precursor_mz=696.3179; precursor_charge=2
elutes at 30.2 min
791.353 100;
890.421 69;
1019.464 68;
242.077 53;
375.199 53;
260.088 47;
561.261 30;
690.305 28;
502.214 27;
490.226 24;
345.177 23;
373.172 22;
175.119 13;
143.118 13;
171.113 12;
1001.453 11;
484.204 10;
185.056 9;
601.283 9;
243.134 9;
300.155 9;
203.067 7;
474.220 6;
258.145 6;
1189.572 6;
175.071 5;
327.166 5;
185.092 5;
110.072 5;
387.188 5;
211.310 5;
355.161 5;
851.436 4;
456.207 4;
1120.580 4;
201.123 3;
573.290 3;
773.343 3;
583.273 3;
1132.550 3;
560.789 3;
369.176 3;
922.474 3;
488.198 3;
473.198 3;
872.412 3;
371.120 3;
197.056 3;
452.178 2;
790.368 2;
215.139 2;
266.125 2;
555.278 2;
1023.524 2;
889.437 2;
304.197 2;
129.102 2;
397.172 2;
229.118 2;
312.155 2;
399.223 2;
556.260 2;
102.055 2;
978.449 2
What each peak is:
| m/z | ion |
|---|---|
| 175.119 | y1 |
| 375.199 | y3 |
| 490.226 | y4 |
| 561.261 | y5 |
| 690.305 | y6 |
| 791.353 | y7 |
| 890.421 | y8 |
| 1019.464 | y9 |
| 1132.550 | y10 |
| 1189.572 | y11 |
| 203.067 | b2 |
| 260.088 | b3 |
| 373.172 | b4 |
| 502.214 | b5 |
| 601.283 | b6 |
| 473.198 | y4-NH3 |
| 773.343 | y7-H2O |
| 872.412 | y8-H2O |
| 1001.453 | y9-H2O |
| 185.056 | b2-H2O |
| 242.077 | b3-H2O |
| 355.161 | b4-H2O |
| 484.204 | b5-H2O |
| 583.273 | b6-H2O |
| 175.071 | a2 |
| 345.177 | a4 |
| 474.220 | a5 |
| 573.290 | a6 |
| 143.118 | int(GL-CO) |
| 171.113 | int(GL) |
| 201.123 | int(VT) |
| 215.139 | int(LE-CO) |
| 229.118 | int(EV) |
| 243.134 | int(LE) |
| 258.145 | int(SGL) |
| 300.155 | int(GLE) |
| 387.188 | int(SGLE) |
| 399.223 | int(GLEV) |
| 102.055 | imm(E) |
Candidates, best first: {"DSGLEVTEAN[Deamidated]AER": 0.99}
Elemental formula: C55H90N16O26
Precursor error: +0.0 ppm
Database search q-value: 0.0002
Observed mass: 1390.621 Da

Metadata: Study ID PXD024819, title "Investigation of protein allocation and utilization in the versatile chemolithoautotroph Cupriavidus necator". Sample from Cupriavidus necator H16. Recorded for this sample: strain: H16 (DSM 428); genome: GCA_000009285.2; material: whole cells; setting: chemostat steady state; medium: minimal medium, ammonium limitation (fructose carbon source); dilution rate: 0.20 per hour. Digestion enzyme: trypsin. Spectra from Q Exactive HF, fragmentation method HCD.